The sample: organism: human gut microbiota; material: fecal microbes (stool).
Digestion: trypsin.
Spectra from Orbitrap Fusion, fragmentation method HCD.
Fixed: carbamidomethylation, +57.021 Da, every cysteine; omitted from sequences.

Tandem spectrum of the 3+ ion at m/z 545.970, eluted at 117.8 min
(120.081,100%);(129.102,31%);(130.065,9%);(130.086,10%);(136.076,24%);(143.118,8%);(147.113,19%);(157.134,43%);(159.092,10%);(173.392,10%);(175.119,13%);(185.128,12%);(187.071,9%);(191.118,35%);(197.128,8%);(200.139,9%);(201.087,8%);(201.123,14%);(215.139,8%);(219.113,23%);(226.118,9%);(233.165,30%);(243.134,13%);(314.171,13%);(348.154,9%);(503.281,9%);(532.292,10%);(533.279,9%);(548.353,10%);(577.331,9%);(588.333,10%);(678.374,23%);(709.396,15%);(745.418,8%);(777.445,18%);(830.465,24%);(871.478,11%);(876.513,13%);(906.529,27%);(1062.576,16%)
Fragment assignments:
147.113	y1 +K
577.331	y5
678.374	y6 +T
777.445	y7 +V
876.513	y8 +V
503.281	y9(2+) +E
1062.576	y10 +G
588.333	y11(2+) +L
709.396	y13(2+) +EL
219.113	b2 +FA
348.154	b3 +E
129.102	y1-H2O
130.086	y1-NH3
191.118	a2
187.071	GE internal
201.087	AE internal
201.123	VT internal
215.139	EL-CO internal
243.134	EL internal
314.171	AEL internal
120.081	F immonium
Call: FAELLGEVVTNSTKK
Certainty: 99%
Modifications: none | Formula: C73H122N18O24 | Backbone bonds with an ion: 10 of 14 | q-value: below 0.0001 | Measured neutral mass: 1634.888 Da | Stretches of unproven order: F1-A2, N11-K14